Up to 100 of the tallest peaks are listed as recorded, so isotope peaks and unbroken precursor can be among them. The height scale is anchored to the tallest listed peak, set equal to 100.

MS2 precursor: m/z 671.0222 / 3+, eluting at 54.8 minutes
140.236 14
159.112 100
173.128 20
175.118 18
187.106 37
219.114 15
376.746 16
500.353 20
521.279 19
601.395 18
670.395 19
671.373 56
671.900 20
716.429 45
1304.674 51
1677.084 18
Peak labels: y(1) at 175.118, y(4) at 500.353, y(5) at 601.395, y(6) at 716.429, y(11) at 1304.674, b(2) at 187.106, a(2) at 159.112
Call: SVAGYKTPYDNVDTVLIR
Confidence: 0.90
Close rivals: none
Modifications: none
Monoisotopic mass: 2010.0422 Da
Precursor mass error: +1.3 ppm
Protein: Isocitrate dehydrogenase [NAD] subunit 2, mitochondrial (ASPBRDRAFT_511333, A0A1L9UPW0)
Residues the ladder does not order: S1-V2, A3-T7, P8-V12, V15-I17

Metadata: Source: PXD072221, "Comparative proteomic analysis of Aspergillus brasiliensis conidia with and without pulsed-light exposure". organism=Aspergillus brasiliensis CBS 101740. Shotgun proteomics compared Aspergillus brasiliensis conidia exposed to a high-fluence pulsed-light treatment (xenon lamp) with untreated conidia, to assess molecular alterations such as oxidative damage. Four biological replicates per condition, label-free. Experimental condition: strain: CBS 101740; material: conidia; treatment: untreated control; dose: 0 J/cm2. The protease here was trypsin. Instrument: Q Exactive HF.